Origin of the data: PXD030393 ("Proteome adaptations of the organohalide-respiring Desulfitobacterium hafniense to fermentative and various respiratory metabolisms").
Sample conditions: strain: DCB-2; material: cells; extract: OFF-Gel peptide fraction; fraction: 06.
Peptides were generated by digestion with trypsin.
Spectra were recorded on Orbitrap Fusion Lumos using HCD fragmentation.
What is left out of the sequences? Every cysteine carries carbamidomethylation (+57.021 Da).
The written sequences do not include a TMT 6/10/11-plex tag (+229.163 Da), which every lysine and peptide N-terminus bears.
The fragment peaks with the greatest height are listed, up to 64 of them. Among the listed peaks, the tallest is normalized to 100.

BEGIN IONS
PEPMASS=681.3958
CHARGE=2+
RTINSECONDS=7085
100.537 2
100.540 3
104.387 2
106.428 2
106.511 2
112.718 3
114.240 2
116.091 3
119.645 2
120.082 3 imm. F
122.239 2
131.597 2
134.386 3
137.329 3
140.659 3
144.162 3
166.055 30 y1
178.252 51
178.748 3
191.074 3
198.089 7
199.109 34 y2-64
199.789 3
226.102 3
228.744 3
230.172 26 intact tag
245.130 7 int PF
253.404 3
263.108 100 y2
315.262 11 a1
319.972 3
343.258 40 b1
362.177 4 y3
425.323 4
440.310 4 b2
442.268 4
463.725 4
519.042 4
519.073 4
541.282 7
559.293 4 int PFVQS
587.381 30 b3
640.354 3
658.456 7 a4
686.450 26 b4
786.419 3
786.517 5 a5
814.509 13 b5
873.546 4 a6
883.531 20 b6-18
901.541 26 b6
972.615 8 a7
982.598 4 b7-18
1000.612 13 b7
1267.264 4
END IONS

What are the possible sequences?
IPFVQSVVPM[Oxidation] - strong

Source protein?
Band 7 protein (Dhaf_0815, B8FWZ2), residues 67 to 76.

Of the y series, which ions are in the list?
y1, y2 and y3.